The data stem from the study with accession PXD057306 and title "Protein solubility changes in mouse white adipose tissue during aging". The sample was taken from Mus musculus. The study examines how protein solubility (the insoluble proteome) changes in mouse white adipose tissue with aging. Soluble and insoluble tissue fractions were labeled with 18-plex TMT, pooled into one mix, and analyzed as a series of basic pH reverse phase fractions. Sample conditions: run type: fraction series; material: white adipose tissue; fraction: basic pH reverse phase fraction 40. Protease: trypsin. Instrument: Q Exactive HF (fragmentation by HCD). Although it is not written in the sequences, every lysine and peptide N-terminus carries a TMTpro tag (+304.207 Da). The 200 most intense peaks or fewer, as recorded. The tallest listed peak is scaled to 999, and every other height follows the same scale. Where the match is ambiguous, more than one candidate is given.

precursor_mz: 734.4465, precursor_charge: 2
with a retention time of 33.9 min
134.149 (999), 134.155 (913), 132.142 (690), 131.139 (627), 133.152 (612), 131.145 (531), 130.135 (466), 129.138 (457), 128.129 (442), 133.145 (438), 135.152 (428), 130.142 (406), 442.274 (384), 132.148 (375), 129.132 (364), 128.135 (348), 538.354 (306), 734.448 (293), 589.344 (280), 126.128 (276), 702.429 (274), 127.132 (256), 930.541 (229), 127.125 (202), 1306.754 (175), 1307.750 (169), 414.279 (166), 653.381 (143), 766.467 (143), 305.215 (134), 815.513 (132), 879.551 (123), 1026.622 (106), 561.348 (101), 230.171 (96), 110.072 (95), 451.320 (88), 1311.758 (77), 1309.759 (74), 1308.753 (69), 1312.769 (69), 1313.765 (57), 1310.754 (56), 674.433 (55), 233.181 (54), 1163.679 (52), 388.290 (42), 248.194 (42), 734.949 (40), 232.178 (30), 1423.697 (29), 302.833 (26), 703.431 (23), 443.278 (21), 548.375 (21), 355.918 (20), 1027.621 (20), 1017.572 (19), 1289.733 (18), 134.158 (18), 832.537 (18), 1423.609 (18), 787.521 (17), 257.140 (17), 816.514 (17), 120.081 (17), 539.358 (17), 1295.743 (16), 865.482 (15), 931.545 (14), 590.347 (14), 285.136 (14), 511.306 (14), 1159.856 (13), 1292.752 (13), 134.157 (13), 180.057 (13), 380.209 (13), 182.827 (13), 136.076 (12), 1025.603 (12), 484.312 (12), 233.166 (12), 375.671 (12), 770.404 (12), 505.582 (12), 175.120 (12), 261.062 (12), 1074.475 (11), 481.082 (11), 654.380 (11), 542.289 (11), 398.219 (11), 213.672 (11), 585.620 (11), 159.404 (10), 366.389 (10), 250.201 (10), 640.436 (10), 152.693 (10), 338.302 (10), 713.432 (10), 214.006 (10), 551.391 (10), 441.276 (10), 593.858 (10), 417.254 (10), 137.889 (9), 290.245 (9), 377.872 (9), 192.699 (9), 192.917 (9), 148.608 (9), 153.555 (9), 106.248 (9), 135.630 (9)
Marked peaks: 451.320: y1 | 538.354: y2 | 653.381: y3 | 766.467: y4 | 879.551: y5 | 1026.622: y6 | 442.274: b1 | 589.344: b2 | 702.429: b3 | 815.513: b4 | 930.541: b5 | 1017.572: b6 | 414.279: a1 | 561.348: a2 | 674.433: a3 | 787.521: a4 | 734.448: p 2+ | 110.072: imm. H | 120.081: imm. F | 305.215: whole tag | 126.128: reporter ion | 127.125: reporter ion | 127.132: reporter ion | 128.129: reporter ion | 128.135: reporter ion | 129.132: reporter ion | 129.138: reporter ion | 130.135: reporter ion | 130.142: reporter ion | 131.139: reporter ion | 131.145: reporter ion | 132.142: reporter ion | 132.148: reporter ion | 133.145: reporter ion | 133.152: reporter ion | 134.149: reporter ion | 134.155: reporter ion | 134.157: reporter ion | 134.158: reporter ion | 135.152: reporter ion | 443.278: b1 M+1 | 539.358: y2 M+1 | 590.347: b2 M+1 | 654.380: y3 M+1 | 703.431: b3 M+1 | 734.949: p 2+ M+1 | 816.514: b4 M+1 | 931.545: b5 M+1 | 1027.621: y6 M+1
Interpretation: HFLLDSK, 0.99
Mods: only the fixed ones
Chemical formula: C56[13C]14H112N12[15N]4O17
Monoisotopic mass: 1466.8742 Da
Precursor error: +2.9 ppm
Matched intensity: 88%
Bonds covered: 6 of 6
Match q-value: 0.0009